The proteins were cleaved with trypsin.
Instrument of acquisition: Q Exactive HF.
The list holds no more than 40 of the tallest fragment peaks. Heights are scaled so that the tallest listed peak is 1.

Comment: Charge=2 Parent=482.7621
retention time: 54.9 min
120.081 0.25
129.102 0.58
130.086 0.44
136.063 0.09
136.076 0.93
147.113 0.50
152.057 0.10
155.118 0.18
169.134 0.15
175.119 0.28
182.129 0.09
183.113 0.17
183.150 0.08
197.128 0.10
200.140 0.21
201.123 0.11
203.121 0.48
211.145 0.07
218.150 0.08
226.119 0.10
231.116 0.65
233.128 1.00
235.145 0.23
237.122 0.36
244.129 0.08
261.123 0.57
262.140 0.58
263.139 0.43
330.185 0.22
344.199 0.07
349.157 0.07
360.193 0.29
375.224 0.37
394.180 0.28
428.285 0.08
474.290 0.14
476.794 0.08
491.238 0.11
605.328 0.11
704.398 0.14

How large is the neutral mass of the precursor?
The calculation (m/z − 1.00728) × 2 returns 963.510 Da.

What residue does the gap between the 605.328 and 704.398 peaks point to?
The residue matching the gap of 99.070 is valine (V), residue mass 99.068.

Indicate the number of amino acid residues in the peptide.
A total of 8 residues.

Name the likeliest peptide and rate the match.
PYVMVIDK
Confidence: very high, 99%

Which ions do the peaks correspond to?
m/z 147.11: y1
m/z 262.14: y2
m/z 375.22: y3
m/z 474.29: y4
m/z 605.33: y5
m/z 704.40: y6
m/z 261.12: b2
m/z 360.19: b3
m/z 491.24: b4
m/z 129.10: y1-H2O
m/z 130.09: y1-NH3
m/z 244.13: y2-H2O
m/z 233.13: a2
m/z 203.12: int VM-CO
m/z 231.12: int VM
m/z 235.15: int YV-CO
m/z 263.14: int YV
m/z 330.19: int VMV
m/z 344.20: int MVI
m/z 394.18: int YVM
m/z 136.08: imm(Y)

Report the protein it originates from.
peptidoglycan lytic exotransglycosylase (slt, B4EY49, Proteus mirabilis), residues 385 to 392.

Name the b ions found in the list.
b2, b3 and b4.

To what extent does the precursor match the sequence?
By calculation the m/z is 482.7622, which means an error of -0.3 ppm.